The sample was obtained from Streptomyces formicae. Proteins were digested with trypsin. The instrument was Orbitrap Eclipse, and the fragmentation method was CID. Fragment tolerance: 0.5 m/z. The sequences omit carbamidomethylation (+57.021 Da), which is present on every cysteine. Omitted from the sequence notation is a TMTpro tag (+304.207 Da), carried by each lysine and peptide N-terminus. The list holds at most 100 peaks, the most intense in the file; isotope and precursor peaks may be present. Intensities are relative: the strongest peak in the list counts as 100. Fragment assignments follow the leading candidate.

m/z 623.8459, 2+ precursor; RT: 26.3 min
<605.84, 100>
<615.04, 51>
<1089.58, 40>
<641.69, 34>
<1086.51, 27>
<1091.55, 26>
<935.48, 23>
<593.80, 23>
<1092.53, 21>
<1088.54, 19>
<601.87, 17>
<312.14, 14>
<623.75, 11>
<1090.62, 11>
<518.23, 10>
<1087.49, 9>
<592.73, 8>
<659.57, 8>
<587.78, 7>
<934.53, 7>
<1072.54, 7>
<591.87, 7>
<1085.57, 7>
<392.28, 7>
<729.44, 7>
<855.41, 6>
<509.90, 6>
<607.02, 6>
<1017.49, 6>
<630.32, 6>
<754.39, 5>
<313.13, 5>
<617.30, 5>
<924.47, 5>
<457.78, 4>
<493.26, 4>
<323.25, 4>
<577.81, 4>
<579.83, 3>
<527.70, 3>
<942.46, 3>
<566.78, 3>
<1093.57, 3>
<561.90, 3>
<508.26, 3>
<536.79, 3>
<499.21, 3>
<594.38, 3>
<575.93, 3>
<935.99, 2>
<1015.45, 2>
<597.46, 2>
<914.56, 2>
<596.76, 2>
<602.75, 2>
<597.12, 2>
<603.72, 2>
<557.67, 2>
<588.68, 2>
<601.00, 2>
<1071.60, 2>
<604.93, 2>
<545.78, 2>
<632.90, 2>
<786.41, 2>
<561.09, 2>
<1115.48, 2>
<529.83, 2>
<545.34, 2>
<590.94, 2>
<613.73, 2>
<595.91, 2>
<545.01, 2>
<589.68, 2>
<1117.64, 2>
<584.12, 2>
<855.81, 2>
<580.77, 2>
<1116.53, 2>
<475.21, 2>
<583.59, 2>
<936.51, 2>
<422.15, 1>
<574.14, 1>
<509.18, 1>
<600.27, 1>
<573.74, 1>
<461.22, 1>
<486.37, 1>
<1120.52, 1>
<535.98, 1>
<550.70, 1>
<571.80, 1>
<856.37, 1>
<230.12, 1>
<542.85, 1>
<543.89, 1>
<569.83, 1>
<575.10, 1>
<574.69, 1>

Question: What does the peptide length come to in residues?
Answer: It contains 10 residues.

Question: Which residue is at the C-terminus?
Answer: That is arginine (R).

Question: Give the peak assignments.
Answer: y6 518.23, y7 617.30, y8 754.39, y9 855.41, b1 392.28, b2 493.26, b3 630.32, b4 729.44, b7 914.56, b8 1015.45, b9 1072.54, prec-H2O++ 615.04

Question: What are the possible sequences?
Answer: STHVGGATGR [99%]

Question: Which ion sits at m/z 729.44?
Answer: That's b4 at m/z 729.44, in other words the first 4 residues (STHV), charge 1+.